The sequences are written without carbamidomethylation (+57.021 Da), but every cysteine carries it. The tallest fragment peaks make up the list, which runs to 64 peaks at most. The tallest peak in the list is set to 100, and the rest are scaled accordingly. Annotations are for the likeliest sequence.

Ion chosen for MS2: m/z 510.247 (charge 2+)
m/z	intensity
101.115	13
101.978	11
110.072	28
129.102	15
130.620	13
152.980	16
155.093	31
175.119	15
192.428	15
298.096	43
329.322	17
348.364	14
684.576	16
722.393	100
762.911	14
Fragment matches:
- 175.119: y1 +R
- 722.393: y6
- 298.096: b2 +HC
- 110.072: immonium H
Likeliest peptide: HCPPPQQR
Reliability: 0.90
PTMs: only the fixed ones; Formula: C42H66N16O12S; Cleavages seen: 2 of 7; Neutral mass: 1018.479 Da; Stretches of unproven order: H1-C2, P3-Q7

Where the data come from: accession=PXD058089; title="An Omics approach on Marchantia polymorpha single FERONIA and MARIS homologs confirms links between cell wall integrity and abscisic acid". In terms of species, the sample is from Marchantia polymorpha. Conditions of this sample: run type: fraction series; material: thallus with rhizoids; pooled conditions: Tak-1, Tak-2, Mpfer-1, Mpmri-1; extract: strong cation exchange fractionation; fraction: SCX fraction 8. For digestion, trypsin was used. Instrument: Q Exactive Plus; fragmentation: HCD.